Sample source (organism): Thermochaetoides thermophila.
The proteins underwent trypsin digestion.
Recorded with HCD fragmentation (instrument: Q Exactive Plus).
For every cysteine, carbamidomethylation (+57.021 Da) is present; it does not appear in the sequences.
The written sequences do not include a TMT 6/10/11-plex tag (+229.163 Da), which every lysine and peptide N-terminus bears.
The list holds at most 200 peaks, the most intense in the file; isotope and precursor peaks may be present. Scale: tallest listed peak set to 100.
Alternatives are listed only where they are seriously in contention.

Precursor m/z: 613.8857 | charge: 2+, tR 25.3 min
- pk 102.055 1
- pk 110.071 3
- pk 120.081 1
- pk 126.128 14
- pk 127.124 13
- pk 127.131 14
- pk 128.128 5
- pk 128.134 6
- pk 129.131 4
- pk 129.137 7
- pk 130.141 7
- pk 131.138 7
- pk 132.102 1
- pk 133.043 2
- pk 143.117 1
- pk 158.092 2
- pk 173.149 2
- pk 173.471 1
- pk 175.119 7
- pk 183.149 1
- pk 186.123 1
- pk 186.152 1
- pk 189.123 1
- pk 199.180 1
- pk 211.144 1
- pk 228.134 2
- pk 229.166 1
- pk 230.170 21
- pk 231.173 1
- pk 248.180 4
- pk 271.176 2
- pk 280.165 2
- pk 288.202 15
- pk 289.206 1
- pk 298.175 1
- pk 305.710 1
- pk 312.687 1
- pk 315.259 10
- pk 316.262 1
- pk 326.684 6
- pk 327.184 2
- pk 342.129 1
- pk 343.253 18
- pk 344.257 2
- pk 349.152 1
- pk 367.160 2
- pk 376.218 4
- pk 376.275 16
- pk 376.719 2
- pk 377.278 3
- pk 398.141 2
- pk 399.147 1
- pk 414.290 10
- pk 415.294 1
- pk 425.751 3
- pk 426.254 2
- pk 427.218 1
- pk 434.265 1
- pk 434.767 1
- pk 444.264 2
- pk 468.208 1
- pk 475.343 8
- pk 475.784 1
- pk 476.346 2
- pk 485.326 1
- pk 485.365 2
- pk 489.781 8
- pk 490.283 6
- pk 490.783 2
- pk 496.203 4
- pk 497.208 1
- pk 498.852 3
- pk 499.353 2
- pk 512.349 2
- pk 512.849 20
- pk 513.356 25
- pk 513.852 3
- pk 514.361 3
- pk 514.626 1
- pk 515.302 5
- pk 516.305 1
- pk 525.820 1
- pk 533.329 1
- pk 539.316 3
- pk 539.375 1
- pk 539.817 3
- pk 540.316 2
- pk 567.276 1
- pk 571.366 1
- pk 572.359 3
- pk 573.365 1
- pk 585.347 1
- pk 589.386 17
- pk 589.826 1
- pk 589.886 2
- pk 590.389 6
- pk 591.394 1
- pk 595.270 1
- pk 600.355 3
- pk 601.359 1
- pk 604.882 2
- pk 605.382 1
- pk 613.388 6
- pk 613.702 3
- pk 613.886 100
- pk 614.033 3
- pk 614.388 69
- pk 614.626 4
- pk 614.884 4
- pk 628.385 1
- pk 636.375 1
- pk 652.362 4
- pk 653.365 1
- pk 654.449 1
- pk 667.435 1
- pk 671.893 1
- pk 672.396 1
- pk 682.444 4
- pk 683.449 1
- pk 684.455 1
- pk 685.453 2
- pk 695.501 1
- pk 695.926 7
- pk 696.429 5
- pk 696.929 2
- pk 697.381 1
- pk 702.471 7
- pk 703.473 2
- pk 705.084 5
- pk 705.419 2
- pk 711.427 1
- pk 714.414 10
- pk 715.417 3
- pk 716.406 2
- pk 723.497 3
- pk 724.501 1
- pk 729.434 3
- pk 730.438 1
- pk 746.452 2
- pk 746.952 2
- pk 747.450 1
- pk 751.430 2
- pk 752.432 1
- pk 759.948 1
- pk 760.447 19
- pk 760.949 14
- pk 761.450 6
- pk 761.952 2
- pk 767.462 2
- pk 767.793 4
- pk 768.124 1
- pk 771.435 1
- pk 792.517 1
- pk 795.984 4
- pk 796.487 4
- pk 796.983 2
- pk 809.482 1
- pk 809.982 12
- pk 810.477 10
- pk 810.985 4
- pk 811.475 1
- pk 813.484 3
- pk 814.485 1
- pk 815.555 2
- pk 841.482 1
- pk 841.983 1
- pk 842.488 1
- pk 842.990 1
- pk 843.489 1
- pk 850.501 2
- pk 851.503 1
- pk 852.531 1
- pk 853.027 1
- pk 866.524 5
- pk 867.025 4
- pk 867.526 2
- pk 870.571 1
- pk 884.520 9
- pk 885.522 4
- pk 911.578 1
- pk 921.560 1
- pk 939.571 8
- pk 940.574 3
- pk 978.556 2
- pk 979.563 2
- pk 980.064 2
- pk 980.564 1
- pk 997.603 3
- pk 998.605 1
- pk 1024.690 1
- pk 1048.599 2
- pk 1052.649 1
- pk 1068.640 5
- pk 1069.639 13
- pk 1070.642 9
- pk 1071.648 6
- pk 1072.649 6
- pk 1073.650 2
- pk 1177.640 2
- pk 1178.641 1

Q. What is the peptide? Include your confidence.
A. LAVPLSEIR, 99%

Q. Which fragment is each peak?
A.
  175.119 y1
  288.202 y2
  714.414 y6
  813.484 y7
  884.520 y8
  343.253 b1
  414.290 b2
  513.356 b3
  723.497 b5
  939.571 b7
  1052.649 b8
  158.092 y1-NH3
  271.176 y2-NH3
  697.381 y6-NH3
  792.517 b6-H2O
  921.560 b7-H2O
  315.259 a1
  485.365 a3
  695.501 a5
  911.578 a7
  604.882 parent-H2O++
  613.886 parent++
  280.165 PLS-H2O internal
  298.175 PLS internal
  427.218 PLSE internal
  102.055 E immonium
  230.170 intact tag
  126.128 reporter
  127.124 reporter
  127.131 reporter
  128.128 reporter
  128.134 reporter
  129.131 reporter
  129.137 reporter
  130.141 reporter
  131.138 reporter
  231.173 intact tag iso1
  289.206 y2 iso1
  316.262 a1 iso1
  344.257 b1 iso1
  415.294 b2 iso1
  514.361 b3 iso1
  605.382 parent-H2O++ iso1
  614.388 parent++ iso1
  614.884 parent++ iso2
  715.417 y6 iso1
  724.501 b5 iso1
  814.485 y7 iso1
  885.522 y8 iso1
  940.574 b7 iso1

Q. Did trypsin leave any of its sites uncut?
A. None.

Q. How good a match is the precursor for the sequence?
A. The theoretical m/z is 613.8871, which gives an error of -2.3 ppm.